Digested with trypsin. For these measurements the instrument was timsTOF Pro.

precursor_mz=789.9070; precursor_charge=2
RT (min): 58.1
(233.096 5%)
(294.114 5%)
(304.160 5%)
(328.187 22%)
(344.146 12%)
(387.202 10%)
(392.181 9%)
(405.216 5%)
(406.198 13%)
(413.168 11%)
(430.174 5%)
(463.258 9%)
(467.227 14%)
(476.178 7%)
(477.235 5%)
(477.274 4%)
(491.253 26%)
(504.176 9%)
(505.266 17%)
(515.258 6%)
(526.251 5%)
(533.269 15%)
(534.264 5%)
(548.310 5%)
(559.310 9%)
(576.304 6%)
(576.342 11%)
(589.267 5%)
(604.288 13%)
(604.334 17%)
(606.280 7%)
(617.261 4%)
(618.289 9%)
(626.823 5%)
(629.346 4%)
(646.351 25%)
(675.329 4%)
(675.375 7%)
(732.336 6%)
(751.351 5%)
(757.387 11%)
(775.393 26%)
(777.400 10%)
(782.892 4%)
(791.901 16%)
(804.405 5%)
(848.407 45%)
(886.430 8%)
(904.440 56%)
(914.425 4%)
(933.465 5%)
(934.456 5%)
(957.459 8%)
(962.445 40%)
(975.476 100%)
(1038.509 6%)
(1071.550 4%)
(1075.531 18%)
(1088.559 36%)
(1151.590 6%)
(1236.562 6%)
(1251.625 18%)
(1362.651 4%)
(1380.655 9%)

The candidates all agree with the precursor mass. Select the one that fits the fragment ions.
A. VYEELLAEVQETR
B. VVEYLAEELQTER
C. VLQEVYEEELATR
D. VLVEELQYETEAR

Option B: VVEYLAEELQTER.

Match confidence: 99%
Assignments: 304.160 y2 | 405.216 y3 | 533.269 y4 | 646.351 y5 | 775.393 y6 | 904.440 y7 | 975.476 y8 | 1088.559 y9 | 1251.625 y10 | 1380.655 y11 | 328.187 b3 | 491.253 b4 | 604.334 b5 | 675.375 b6 | 804.405 b7 | 933.465 b8 | 387.202 y3-H2O | 515.258 y4-H2O | 757.387 y6-H2O | 886.430 y7-H2O | 957.459 y8-H2O | 1071.550 y9-NH3 | 1362.651 y11-H2O | 463.258 a4 | 576.342 a5 | 392.181 int VEY | 406.198 int EYL | 477.235 int EYLA | 505.266 int VEYL